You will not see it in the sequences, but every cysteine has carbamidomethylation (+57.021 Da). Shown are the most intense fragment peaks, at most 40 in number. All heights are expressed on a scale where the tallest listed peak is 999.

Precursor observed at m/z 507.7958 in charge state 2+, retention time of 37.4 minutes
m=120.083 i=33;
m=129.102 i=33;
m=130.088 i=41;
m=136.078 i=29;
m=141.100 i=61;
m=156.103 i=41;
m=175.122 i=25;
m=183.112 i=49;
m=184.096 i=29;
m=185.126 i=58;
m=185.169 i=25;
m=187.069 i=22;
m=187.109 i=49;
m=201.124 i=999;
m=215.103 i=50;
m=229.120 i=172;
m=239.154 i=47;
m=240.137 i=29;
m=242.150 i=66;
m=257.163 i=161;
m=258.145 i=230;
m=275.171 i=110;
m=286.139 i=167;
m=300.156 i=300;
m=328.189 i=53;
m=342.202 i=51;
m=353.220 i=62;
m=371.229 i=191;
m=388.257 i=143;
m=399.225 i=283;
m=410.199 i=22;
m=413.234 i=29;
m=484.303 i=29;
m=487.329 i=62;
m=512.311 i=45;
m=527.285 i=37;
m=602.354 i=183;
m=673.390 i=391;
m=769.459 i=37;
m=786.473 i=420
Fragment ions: y2 +QK 275.171 | y3 +I 388.257 | y4 +V 487.329 | y5 +D 602.354 | y6 +A 673.390 | y7 +L 786.473 | b2 +DI 229.120 | b3 +L 342.202 | b4 +A 413.234 | y1-H2O 129.102 | y1-NH3 130.088 | y2-H2O 257.163 | y2-NH3 258.145 | y3-NH3 371.229 | y6-H2O++ 328.189 | y7-NH3 769.459 | a2 201.124 | int DV-CO 187.109 | int DV 215.103 | int IQ 242.150 | int ADV 286.139 | int LAD 300.156 | int LADV 399.225
Putative peptide: DILADVIQK [high, 99%]
Formula: C45H79N11O15
Theoretical neutral mass: 1013.5757 Da
Explained intensity: 87%
From protein: aldehyde oxidase (AOX1, A0A5F9DKC9)
Order not shown by the fragments: D1-I2, Q8-K9

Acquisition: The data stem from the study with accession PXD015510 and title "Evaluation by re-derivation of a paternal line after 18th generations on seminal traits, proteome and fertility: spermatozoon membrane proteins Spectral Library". The sample comes from Oryctolagus cuniculus cuniculus. The sample: strain: paternal line R; material: spermatozoa. Proteins were proteolysed with trypsin. Instrument: TripleTOF 5600.